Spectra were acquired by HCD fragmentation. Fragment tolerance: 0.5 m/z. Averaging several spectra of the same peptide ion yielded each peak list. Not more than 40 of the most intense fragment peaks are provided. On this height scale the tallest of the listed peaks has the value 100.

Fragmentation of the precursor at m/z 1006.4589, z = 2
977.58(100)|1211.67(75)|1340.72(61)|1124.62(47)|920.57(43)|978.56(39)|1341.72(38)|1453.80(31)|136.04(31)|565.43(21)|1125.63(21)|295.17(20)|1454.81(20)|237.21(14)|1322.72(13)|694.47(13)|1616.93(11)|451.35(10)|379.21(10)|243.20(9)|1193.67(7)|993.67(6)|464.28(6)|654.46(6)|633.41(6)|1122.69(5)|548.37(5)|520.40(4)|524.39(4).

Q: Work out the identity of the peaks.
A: 451.35: y3 +YLR; 565.43: y4 +N; 694.47: y5 +E; 920.57: y7 +PE; 977.58: y8 +G; 1124.62: y9 +F; 1211.67: y10 +S; 1340.72: y11 +E; 1453.80: y12 +L; 1616.93: y13 +Y; 295.17: b2 +YM; 548.37: y4-NH3; 1193.67: y10-H2O; 1322.72: y11-H2O; 379.21: b3-NH3; 654.46: b5-H2O; 978.56: y8 isotope; 1125.63: y9 isotope; 1341.72: y11 isotope; 1454.81: y12 isotope

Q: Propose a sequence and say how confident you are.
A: YMTYLESFGPEENYLR - 0.99

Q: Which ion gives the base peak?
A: The peak at m/z 977.58 is the ion y8, which here means the last 8 residues (GPEENYLR), charge 1+.

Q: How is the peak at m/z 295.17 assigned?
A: The ion at m/z 295.17 is b2, corresponding to the first 2 residues (YM), charge 1+.